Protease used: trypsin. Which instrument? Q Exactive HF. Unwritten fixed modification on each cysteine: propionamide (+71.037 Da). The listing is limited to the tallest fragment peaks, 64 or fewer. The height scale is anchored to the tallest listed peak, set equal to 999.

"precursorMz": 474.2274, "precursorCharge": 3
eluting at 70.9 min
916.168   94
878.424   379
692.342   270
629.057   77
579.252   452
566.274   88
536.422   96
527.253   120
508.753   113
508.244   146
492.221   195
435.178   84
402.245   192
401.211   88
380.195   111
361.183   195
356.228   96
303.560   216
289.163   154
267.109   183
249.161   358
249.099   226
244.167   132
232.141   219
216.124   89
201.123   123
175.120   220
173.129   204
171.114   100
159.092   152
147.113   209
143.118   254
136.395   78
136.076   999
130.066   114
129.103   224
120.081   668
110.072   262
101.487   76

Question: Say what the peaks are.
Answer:
y1	175.120
y2	232.141
y3	361.183
y4	492.221
y5	579.252
y6	692.342
y7	878.424
y8++	508.244
a2	249.161
int. LS-CO	173.129
int. LS	201.123
int. EH-H2O	249.099
int. EH	267.109
int. LEH	380.195
int. LEHW	566.274
immonium H	110.072
immonium Y	136.076
immonium W	159.092

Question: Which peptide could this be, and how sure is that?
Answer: YLEHWLSMEGR
Match probability: 0.99

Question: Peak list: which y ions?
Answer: y1, y2, y3, y4, y5, y6, y7 and y8.